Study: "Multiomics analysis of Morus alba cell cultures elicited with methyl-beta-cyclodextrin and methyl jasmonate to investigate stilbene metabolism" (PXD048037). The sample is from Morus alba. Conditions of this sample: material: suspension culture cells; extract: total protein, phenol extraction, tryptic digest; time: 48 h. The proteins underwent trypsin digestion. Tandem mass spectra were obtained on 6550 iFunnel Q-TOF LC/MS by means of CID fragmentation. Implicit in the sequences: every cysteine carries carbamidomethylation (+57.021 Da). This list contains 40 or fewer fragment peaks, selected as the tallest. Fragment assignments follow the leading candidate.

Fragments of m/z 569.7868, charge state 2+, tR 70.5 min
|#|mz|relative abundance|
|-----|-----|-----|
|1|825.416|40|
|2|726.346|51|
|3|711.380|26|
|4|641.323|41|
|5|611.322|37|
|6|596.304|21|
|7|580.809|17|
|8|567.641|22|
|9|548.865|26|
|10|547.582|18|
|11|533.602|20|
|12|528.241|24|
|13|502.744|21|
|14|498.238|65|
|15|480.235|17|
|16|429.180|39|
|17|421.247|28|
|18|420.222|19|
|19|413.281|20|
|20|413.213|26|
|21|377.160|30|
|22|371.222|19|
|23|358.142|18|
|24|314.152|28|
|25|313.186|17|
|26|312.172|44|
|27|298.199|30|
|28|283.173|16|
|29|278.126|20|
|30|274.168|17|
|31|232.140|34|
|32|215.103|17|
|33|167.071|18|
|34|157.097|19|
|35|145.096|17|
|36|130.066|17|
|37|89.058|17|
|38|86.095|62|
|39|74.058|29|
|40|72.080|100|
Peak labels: 72.080 [immonium V] | 86.095 [immonium L/I] | 215.103 [int VD] | 312.172 [y2+] | 314.152 [b2+] | 413.213 [y7++] | 429.180 [b3+] | 480.235 [y4-H2O+] | 498.238 [y4+] | 528.241 [b4+] | 611.322 [y5+] | 641.323 [b5+] | 825.416 [y7+]
Putative IDs:
1) [+27.9949]-WVDVLADHR: strong, 90%
Formula: C51H75N15O15
Theoretical neutral mass: 1137.5567 Da
Error: +2.1 ppm
Matched intensity: 47%
Bond coverage: 5 of 8
Residues the ladder does not order: W1-V2, A6-D7, H8-R9